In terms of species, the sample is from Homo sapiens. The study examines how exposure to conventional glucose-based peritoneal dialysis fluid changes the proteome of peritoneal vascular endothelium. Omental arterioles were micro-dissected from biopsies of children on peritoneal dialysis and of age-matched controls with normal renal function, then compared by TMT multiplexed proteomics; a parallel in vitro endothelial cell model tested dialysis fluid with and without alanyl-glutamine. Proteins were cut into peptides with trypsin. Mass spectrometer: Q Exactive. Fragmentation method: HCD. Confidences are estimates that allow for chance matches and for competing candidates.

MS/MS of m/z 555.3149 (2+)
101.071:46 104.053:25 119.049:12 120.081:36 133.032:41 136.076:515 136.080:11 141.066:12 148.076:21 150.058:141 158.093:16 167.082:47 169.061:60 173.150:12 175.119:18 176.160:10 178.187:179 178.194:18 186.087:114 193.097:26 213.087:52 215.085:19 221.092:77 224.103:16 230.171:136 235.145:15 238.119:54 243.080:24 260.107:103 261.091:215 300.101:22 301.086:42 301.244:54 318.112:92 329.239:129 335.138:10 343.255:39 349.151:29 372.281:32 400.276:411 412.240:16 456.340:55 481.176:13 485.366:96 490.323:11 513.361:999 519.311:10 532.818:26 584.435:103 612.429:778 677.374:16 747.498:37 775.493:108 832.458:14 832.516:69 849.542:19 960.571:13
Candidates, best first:
1) (tmt)-VALVYGQM	very strong
Modified residues: a TMT 6/10/11-plex tag on the N-terminus | Elemental formula: C48[13C]4H85N10[15N]O13S | Calculated monoisotopic mass: 1108.6154 Da | Mass error: -0.1 ppm | Bonds covered: 7 of 7 | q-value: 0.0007 | Species: Homo sapiens | Peptide ends: one end was not made by the enzyme | Stretches of unproven order: none
Labelled peaks: 101.07 -> immonium Q, 104.05 -> immonium M, 136.08 -> immonium Y, 150.06 -> y1, 158.09 -> int GQ-CO, 186.09 -> int GQ, 193.10 -> int YG-CO, 221.09 -> int YG, 230.17 -> tag ion, 260.11 -> y2-H2O, 261.09 -> y2-NH3, 301.24 -> a1, 318.11 -> y3-NH3, 329.24 -> b1, 335.14 -> y3, 349.15 -> int YGQ, 372.28 -> a2, 400.28 -> b2, 481.18 -> y4-NH3, 485.37 -> a3, 513.36 -> b3, 584.44 -> a4, 612.43 -> b4, 747.50 -> a5, 775.49 -> b5, 832.52 -> b6, 960.57 -> b7